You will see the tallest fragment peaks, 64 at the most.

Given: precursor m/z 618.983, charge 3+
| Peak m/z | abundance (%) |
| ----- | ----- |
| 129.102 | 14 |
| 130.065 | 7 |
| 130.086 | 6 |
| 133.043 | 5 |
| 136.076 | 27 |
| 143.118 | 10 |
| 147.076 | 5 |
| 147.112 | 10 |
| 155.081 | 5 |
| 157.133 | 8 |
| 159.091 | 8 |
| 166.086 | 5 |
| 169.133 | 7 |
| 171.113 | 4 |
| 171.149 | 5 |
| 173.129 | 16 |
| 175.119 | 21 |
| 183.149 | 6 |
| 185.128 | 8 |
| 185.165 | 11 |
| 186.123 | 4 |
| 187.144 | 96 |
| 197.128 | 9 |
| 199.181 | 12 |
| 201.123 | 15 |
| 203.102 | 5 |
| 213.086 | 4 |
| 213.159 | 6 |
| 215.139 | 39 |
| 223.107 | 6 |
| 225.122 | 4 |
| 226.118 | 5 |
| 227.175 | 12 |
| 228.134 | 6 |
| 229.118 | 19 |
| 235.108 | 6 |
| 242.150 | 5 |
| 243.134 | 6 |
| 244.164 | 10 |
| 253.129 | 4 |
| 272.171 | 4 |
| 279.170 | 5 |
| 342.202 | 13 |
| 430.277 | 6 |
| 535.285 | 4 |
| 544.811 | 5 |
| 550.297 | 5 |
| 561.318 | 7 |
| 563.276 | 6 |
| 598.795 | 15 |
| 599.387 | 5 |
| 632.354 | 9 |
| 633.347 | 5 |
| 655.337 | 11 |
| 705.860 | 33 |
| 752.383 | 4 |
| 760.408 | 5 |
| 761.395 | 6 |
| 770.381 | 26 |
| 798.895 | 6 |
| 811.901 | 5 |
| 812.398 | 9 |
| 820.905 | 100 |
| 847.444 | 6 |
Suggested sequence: none found

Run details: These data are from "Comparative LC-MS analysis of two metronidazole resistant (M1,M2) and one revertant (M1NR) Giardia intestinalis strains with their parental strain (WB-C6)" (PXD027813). Taxon: Giardia lamblia ATCC 50803. Proteomic comparison of two UV-mutagenesis-derived, in vitro selected metronidazole-resistant Giardia intestinalis lines (M1, M2) and a spontaneous sensitive revertant (M1NR) with their parental line WB-C6, to find changes underlying metronidazole resistance. Four replicates per line were grown without metronidazole; M1 was also grown with 20 µM metronidazole. Conditions of this sample: material: trophozoite cells; medium: TYI-S-33; strain: WB-C6; genotype: parental, metronidazole sensitive. The digest was prepared with trypsin. The mass spectrometer used was Q Exactive Plus, with HCD as the fragmentation method.